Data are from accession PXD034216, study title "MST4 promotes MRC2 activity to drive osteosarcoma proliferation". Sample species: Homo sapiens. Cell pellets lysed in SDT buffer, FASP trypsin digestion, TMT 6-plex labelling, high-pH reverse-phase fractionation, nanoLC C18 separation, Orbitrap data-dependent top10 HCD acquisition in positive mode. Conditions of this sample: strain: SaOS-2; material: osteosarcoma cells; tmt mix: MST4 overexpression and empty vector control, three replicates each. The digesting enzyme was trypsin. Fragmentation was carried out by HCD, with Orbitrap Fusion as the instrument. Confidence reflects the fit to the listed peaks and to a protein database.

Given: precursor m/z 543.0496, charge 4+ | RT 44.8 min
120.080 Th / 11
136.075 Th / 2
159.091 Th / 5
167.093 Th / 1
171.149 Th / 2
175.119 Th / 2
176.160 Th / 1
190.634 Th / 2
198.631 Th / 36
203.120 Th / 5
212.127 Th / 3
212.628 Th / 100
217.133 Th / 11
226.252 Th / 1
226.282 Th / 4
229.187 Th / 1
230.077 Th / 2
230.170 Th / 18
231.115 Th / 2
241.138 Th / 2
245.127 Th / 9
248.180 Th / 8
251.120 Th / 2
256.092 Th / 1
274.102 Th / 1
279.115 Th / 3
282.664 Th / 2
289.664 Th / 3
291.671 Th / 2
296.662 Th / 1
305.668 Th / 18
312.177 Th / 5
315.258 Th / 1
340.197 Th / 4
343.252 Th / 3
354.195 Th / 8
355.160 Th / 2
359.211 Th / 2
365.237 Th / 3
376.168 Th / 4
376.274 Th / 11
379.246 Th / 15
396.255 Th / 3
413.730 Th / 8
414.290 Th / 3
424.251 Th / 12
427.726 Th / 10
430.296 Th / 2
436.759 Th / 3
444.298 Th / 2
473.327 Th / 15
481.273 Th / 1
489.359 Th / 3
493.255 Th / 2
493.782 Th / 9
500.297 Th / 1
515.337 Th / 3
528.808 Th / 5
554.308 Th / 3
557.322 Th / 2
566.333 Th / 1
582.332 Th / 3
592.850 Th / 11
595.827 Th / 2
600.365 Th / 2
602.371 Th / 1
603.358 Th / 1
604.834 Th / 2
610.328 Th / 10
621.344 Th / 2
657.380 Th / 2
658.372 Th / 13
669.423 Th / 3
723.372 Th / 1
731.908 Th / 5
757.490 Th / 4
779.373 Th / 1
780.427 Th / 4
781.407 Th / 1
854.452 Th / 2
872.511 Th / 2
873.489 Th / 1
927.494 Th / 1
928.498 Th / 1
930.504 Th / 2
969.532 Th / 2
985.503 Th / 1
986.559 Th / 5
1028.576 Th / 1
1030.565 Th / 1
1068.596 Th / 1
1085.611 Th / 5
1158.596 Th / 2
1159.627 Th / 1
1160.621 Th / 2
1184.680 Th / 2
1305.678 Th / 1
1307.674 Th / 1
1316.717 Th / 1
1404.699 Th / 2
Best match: [TMT6plex]-H[Carbamidomethyl]WPFMVVNDAGRPK[TMT6plex]
Estimated probability: 90%
Formula: C94[13C]8H155N25[15N]2O23S | Precursor error: -1.2 ppm | Intensity explained: 68% | Bonds covered: 11 of 13 | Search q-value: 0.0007 | Taxon: Homo sapiens | Observed mass: 2168.169 Da | Residues the ladder does not order: A10-R12
Explained peaks:
120.080  immonium F
159.091  immonium W
203.120  int. MV-CO
212.628  b1++
217.133  int. PF-CO
230.077  int. ND
230.170  whole tag
231.115  int. MV
245.127  int. PF
251.120  int. FM-CO
279.115  int. FM
296.662  b2-H2O++
305.668  b2++
354.195  b3++
376.168  int. PFM
376.274  y1
379.246  y5++
396.255  a1
424.251  b1
427.726  b4++
436.759  y6++
473.327  y2
493.255  b5++
493.782  y7++
582.332  a2
592.850  y9++
610.328  b2
658.372  y10++
669.423  y4-NH3
731.908  y11++
757.490  y5
780.427  y12++
854.452  b4
872.511  y6
969.532  y7-NH3
985.503  b5
986.559  y7
1068.596  y8-NH3
1085.611  y8
1184.680  y9